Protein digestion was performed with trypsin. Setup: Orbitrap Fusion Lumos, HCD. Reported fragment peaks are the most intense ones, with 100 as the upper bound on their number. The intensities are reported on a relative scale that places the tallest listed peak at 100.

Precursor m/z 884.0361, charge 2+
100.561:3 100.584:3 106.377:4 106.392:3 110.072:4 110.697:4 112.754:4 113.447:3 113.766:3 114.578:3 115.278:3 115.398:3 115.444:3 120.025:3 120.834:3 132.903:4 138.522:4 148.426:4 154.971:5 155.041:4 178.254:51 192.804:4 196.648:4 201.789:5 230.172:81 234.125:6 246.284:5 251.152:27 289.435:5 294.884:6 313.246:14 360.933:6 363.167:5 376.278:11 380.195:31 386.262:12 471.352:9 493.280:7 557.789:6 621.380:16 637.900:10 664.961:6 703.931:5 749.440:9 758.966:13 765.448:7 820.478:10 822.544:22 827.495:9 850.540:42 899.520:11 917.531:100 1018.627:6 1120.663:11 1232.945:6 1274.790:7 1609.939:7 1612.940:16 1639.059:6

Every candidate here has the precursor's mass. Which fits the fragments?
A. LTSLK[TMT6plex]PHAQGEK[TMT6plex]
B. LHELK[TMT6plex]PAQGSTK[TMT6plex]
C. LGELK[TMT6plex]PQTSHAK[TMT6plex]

LHELK[TMT6plex]PAQGSTK[TMT6plex] (B). b and y ions matched in the spectrum: 2 for A, 14 for B and 2 for C.

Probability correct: 0.99
Peaks accounted for: 917.531 is y7, 230.172 is whole tag, 850.540 is b5, 380.195 is b3, 251.152 is b2, 822.544 is a5, 621.380 is y4, 758.966 is y10++, 376.278 is y1, 899.520 is y7-H2O, 820.478 is y6, 637.900 is y8++, 471.352 is int. LK[TMT6plex], 827.495 is y11++, 749.440 is y5, 493.280 is b4, 1274.790 is y8, 1018.627 is b7, 110.072 is immonium H